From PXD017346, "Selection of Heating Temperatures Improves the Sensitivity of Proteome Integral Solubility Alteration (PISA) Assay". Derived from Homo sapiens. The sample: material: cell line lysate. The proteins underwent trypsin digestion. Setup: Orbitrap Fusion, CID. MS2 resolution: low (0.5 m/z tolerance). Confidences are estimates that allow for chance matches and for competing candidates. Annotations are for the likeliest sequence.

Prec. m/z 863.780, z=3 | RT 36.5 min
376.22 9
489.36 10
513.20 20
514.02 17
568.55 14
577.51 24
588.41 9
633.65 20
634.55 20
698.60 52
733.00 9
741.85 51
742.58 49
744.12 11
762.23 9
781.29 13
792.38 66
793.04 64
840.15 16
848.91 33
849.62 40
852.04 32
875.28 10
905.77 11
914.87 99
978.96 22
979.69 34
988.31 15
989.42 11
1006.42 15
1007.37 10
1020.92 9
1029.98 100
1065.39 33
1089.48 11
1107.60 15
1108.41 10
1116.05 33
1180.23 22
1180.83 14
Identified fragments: 376.22 = y1; 489.36 = y2; 577.51 = y8++; 588.41 = y3; 698.60 = y10++; 741.85 = y11++; 762.23 = b7; 792.38 = y12++; 840.15 = y13-H2O++; 848.91 = y13++; 905.77 = y14-H2O++; 914.87 = y14++; 978.96 = y15++; 1006.42 = b9; 1007.37 = b9 13C; 1029.98 = y16++; 1065.39 = y17++; 1089.48 = b10-H2O; 1107.60 = b10 or b20++; 1116.05 = y18++; 1180.23 = y19++
Best candidate: TEETATEMLTSELQTQAHVIK(tmt)
Estimated confidence: 99%
Next best: nothing close
Formula: C107[13C]4H186N27[15N]O40S
Share of listed intensity explained: 61%
Backbone bonds with an ion: 14 of 20
Protein match: A-kinase anchor protein 12 (AKAP12, Q02952)